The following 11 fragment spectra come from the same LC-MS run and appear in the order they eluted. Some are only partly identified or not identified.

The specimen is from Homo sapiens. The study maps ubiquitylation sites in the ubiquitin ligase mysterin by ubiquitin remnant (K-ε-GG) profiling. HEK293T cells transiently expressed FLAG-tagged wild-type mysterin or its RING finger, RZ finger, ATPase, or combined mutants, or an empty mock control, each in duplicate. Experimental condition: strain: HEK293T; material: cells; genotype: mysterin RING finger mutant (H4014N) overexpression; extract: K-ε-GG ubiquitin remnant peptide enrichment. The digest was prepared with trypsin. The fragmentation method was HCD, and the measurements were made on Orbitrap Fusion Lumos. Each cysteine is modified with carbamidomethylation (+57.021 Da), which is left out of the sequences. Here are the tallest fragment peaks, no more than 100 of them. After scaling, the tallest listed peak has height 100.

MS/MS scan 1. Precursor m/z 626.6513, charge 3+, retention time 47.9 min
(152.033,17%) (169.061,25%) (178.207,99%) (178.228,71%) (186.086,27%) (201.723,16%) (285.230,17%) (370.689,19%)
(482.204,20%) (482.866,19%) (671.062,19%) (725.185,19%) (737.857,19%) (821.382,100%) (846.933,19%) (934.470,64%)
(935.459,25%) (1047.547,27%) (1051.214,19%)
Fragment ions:
y7+	821.382
y8+ +L	934.470
y9+ +L	1047.547
y14++	846.933
b2+ +GQ	186.086
b2-NH3+	169.061
Assignment: GQTSNTK[GG]LLGCQSIEK
Posterior probability: 90%
Chemical formula: C76H132N24O29S | Theoretical neutral mass: 1876.9313 Da | Intensity explained: 41% | Cleavages seen: 4 of 15 | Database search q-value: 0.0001 | Residues whose order the peaks leave open: G1-Q2, T3-K7, G10-K16

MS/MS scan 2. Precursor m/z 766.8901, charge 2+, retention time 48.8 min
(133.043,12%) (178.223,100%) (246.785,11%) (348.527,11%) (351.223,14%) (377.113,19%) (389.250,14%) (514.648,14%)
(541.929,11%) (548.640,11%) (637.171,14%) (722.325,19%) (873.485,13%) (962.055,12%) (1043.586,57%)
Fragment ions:
y2+ +K[GG]K	389.250
y6+	873.485
y8+ +GL	1043.586
b3+ +SEC	377.113
immonium C(cam)	133.043
Assignment: SECIGLENQIK[GG]K
Posterior probability: 80%
Lower-ranked matches: SECIGLENQIKK[GG] 10%

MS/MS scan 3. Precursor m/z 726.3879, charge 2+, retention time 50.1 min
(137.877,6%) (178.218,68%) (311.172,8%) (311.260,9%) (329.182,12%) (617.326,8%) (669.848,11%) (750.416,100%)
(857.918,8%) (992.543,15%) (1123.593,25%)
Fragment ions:
y6+	750.416
y7+ +K[GG]	992.543
y8+ +M	1123.593
y10++ +SQ	669.848
b3+ +LSQ	329.182
y9-H2O++	617.326
b3-H2O+	311.172
Assignment: LSQMK[GG]PTYLTR
Posterior probability: 90%
Chemical formula: C63H106N18O19S | Theoretical neutral mass: 1450.7602 Da | Intensity explained: 66% | Cleavages seen: 4 of 10 | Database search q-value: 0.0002 | Residues whose order the peaks leave open: S2-Q3, P6-R11

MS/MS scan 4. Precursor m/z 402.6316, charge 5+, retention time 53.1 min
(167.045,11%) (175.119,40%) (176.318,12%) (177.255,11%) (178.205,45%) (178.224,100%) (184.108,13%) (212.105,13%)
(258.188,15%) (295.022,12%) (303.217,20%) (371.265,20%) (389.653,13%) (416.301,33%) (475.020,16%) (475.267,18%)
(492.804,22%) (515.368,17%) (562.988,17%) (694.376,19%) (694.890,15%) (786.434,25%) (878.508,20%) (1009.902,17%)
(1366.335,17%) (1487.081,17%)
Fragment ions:
y1+ +R	175.119
y2+ +K	303.217
y3+ +L	416.301
y4+ +V	515.368
y4++	258.188
y7+ +FSE	878.508
y12++	786.434
Assignment: LPNLGK[GG]HEKFSEVLKR
Posterior probability: 65%
Lower-ranked matches: LPNLGKHEK[GG]FSEVLKR 25%

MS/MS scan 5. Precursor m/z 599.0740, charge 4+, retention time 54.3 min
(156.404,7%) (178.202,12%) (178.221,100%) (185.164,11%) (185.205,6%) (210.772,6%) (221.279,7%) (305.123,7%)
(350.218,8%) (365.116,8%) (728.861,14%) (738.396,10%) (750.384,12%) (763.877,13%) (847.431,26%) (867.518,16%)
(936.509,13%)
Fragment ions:
y7+	750.384
y8+ +P	847.431
y13++	763.877
b6++	350.218
b8+ +PA	867.518
a2+	185.164
Assignment: IVVHLHPAPPNK[GG]EPGPFQSSK
Posterior probability: 60%
Lower-ranked matches: something unlisted 40%

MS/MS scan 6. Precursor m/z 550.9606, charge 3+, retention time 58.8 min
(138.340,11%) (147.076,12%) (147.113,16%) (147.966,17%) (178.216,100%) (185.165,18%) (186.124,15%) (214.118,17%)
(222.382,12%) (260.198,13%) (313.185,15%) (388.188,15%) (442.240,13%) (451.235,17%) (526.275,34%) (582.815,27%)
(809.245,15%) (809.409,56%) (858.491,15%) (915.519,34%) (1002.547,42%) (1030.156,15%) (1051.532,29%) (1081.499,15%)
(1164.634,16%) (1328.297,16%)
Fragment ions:
y1+ +K	147.113
y2+ +I	260.198
y7+	809.409
y8+ +K[GG]	1051.532
y8++	526.275
y9+ +I	1164.634
y9++	582.815
b4+	388.188
a2+	147.076
internal-NVV	313.185
Assignment: SSNVVIK[GG]GDFETIK
Posterior probability: 90%
Chemical formula: C72H119N19O25 | Theoretical neutral mass: 1649.8624 Da | Intensity explained: 39% | Cleavages seen: 6 of 13 | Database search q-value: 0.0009 | Residues whose order the peaks leave open: S1-V4, G8-T12

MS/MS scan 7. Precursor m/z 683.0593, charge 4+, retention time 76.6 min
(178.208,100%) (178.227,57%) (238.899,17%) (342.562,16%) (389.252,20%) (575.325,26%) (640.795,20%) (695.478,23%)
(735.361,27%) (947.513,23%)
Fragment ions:
y2+ +K[GG]K	389.252
y3+ +W	575.325
y4+ +C	735.361
Assignment: MPCPQGCPESLHELMNLCWK[GG]K
Posterior probability: 55%
Lower-ranked matches: something unlisted 45%

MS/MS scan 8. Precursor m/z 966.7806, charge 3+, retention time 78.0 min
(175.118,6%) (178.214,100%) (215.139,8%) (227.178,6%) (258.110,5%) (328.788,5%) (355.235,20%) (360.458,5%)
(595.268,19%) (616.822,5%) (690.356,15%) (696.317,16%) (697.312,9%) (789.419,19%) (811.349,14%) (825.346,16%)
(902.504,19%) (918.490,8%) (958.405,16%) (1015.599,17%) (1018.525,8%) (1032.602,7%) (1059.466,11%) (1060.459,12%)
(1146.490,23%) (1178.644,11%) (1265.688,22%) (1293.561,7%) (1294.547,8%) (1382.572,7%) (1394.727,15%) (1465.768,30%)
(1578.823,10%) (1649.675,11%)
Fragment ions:
y1+ +R	175.118
y4+ +PYC	595.268
y5+ +T	696.317
y6+ +D	811.349
y7+ +F	958.405
y8+ +T	1059.466
y9+ +S	1146.490
y10+ +F	1293.561
y14+	1649.675
y14++	825.346
b2+ +IT	215.139
b10-NH3++	616.822
Assignment: ITFQESK[GG]TLSPGDSFSTFDTPYCR
Posterior probability: 90%
Chemical formula: C127H188N32O44S | Theoretical neutral mass: 2897.3178 Da | Intensity explained: 30% | Cleavages seen: 10 of 23 | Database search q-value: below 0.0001 | Residues whose order the peaks leave open: I1-T2, F3-S10, P11-S14, P21-C23

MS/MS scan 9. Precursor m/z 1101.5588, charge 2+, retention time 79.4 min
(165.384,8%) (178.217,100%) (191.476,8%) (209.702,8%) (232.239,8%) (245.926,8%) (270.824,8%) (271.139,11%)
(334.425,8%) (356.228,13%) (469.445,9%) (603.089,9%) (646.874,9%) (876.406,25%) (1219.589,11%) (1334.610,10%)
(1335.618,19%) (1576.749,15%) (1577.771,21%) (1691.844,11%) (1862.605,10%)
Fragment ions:
y8+	876.406
y11+ +LMV	1219.589
y12+ +D	1334.610
y13+ +K[GG]	1576.749
b3+ +VGN	271.139
Assignment: VGNIEIK[GG]DLMVGDEASELR
Posterior probability: 90%
Chemical formula: C92H156N26O34S | Theoretical neutral mass: 2201.0998 Da | Intensity explained: 22% | Cleavages seen: 5 of 18 | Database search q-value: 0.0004 | Residues whose order the peaks leave open: V1-N3, I4-I6, L9-V11, G12-R19

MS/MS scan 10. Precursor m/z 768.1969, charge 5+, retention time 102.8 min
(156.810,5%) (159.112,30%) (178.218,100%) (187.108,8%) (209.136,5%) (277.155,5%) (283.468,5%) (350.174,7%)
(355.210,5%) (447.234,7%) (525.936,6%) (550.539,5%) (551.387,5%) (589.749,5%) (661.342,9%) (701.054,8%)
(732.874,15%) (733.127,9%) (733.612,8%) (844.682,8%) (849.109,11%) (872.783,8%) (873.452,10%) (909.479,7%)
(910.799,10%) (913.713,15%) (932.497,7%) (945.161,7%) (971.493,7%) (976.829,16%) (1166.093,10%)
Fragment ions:
y5+	661.342
y23+++	910.799
y25+++ +PT	976.829
b2+ +SV	187.108
b3+ +Y	350.174
b7+	909.479
a2+	159.112
internal-K[GG]GF	447.234
Assignment: SVYIK[GG]GFPTDATLDDIKEWLEDKGQVLNIQMR
Posterior probability: 45%
Lower-ranked matches: SVYIKGFPTDATLDDIK[GG]EWLEDKGQVLNIQMR 5%; SVYIKGFPTDATLDDIKEWLEDK[GG]GQVLNIQMR 5%; something unlisted 45%

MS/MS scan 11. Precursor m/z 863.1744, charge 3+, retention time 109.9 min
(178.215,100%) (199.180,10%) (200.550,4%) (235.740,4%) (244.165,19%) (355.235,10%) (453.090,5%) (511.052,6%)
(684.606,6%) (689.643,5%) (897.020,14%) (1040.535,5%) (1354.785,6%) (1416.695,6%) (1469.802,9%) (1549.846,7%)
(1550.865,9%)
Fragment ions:
y2+ +PK	244.165
y11+	1354.785
y12+ +D	1469.802
y15++ +PLL	897.020
b3+ +LLQ	355.235
a2+	199.180
Assignment: LLQLVDLPLLDSLLK[GG]QQEAVPK
Posterior probability: 60%
Lower-ranked matches: something unlisted 40%